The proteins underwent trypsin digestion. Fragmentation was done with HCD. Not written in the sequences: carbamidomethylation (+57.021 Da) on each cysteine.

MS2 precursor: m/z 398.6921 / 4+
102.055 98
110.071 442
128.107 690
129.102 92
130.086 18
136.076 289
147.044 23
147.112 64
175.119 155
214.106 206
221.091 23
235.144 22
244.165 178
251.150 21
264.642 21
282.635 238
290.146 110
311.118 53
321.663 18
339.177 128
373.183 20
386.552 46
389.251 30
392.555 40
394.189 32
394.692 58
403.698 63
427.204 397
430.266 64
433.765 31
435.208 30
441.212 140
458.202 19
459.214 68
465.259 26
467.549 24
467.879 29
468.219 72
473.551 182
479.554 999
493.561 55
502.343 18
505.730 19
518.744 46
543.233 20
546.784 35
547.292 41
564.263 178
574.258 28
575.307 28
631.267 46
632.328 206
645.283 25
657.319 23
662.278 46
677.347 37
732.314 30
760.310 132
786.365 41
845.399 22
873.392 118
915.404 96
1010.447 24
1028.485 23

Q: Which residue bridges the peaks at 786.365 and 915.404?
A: The difference is 129.039, which corresponds to glutamate (E), residue mass 129.043.

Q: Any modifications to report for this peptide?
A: Yes, this peptide has acetylation on the N-terminus.

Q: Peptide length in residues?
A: Peptide length = 12 residues.

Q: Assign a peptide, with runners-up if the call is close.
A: [+42.0106]-LDRETEELHHDR
Chance of being right: 99%
Alternative assignments: n/a

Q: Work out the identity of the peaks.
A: 102.055 is imm E | 110.071 is imm H | 128.107 is a1 | 175.119 is y1 | 214.106 is y3^2 | 251.150 is int(LH) | 282.635 is y4^2 | 290.146 is y2 | 339.177 is y5^2 | 394.189 is precursor-H2O^4 | 394.692 is y6-H2O^2 | 403.698 is y6^2 | 427.204 is y3 | 441.212 is y10^3 | 458.202 is b7^2 | 459.214 is y7-H2O^2 | 468.219 is y7^2 | 479.554 is y11^3 | 518.744 is y8^2 | 564.263 is y4 | 574.258 is y9-H2O^2 | 657.319 is b5 | 677.347 is y5 | 786.365 is b6 | 915.404 is b7 | 1028.485 is b8

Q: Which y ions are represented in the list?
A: y1, y2, y3, y4, y5, y6, y7, y8, y10 and y11.

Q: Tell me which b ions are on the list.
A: b5, b6, b7 and b8.

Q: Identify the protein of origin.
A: Endothelial differentiation-related factor 1 (EDF1, O60869), residues 61 to 72.